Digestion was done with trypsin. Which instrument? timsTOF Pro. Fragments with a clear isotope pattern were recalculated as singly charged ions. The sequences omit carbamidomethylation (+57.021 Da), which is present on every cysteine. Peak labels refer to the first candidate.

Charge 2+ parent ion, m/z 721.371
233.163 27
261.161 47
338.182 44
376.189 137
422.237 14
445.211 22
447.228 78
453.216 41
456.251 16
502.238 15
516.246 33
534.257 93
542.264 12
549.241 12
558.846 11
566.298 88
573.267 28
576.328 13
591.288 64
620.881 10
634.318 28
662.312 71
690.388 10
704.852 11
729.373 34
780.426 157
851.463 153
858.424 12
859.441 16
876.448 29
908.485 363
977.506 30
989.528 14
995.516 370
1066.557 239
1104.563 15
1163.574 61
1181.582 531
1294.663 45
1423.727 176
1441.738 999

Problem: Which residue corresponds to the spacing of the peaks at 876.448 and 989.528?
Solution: A residue mass of 113.084, that of leucine or isoleucine (L/I), matches the observed gap of 113.080.

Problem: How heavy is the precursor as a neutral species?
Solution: The expression (m/z − 1.00728) × 2 evaluates to 1440.727 Da.

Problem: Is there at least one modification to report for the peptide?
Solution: Yes, it is modified: hydroxyisobutyrylation on K8.

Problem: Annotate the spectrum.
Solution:
ion	m/z
y2 +YR	338.182
y3 +D	453.216
y4 +L	566.298
y5 +K(hib)	780.426
y6 +A	851.463
y7 +G	908.485
y8 +S	995.516
y9 +A	1066.557
y10 +D	1181.582
y11 +L	1294.663
b2 +FL	261.161
b3 +D	376.189
b4 +A	447.228
b5 +S	534.257
b6 +G	591.288
b7 +A	662.312
b8 +K(hib)	876.448
b9 +L	989.528
b10 +D	1104.563
b11++ +Y	634.318
y8-H2O	977.506
y10-H2O	1163.574
b5-H2O	516.246
b6-H2O	573.267
b8-H2O	858.424
a2	233.163
parent	1441.738

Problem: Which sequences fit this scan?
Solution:
1) FLDASGAK(hib)LDYR (0.90)

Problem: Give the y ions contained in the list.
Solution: y2, y3, y4, y5, y6, y7, y8, y9, y10 and y11.

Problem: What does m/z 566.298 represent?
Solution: What appears at m/z 566.298 is y4, namely the last 4 residues (LDYR), charge 1+.

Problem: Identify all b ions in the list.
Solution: b2, b3, b4, b5, b6, b7, b8, b9, b10 and b11.

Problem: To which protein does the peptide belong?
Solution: eIF5-mimic protein 2 (Bzw1, Q9CQC6), residues 53 to 64.